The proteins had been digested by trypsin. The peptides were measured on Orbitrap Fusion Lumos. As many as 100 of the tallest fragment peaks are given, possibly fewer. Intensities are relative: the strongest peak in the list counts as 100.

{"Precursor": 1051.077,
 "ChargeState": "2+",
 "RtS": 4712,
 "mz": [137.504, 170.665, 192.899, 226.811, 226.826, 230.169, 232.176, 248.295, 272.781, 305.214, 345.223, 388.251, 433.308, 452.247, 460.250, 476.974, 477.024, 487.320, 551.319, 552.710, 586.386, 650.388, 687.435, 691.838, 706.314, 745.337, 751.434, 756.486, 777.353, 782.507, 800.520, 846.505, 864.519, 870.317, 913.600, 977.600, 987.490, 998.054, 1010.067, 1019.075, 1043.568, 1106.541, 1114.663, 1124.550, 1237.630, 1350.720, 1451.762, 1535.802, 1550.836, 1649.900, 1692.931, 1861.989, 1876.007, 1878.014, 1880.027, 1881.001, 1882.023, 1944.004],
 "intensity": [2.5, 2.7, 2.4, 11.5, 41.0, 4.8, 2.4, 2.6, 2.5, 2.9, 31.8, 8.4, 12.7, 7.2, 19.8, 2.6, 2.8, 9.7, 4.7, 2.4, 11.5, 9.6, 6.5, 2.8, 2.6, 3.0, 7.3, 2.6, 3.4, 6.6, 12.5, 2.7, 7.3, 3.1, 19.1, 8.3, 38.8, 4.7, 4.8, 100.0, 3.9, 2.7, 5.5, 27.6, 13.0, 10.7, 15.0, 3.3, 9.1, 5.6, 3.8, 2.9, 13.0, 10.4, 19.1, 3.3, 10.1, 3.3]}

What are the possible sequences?
1) (tmtpro)-M(ox)VVTLIHPIAMDDGLR (confidence 99%)

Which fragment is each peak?
1019.075: p-CH4SO 2+, 987.490: y9, 345.223: y3, 1124.550: y10, 460.250: y4, 913.600: b6-CH4SO, 1451.762: y13, 1237.630: y11, 800.520: b5-CH4SO, 586.386: b3-CH4SO, 1350.720: y12, 487.320: b2-CH4SO, 650.388: b3, 1550.836: y14, 977.600: b6, 751.434: b4, 864.519: b5, 452.247: b1, 687.435: b4-CH4SO, 1649.900: y15, 1114.663: b7, 551.319: b2, 1692.931: b13-CH4SO, 777.353: y7, 305.214: cleaved tag, 1106.541: y10-H2O, 846.505: b5-H2O, 706.314: y6

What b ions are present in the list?
b1, b2, b3, b4, b5, b6 and b7.

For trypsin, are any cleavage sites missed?
No missed cleavages.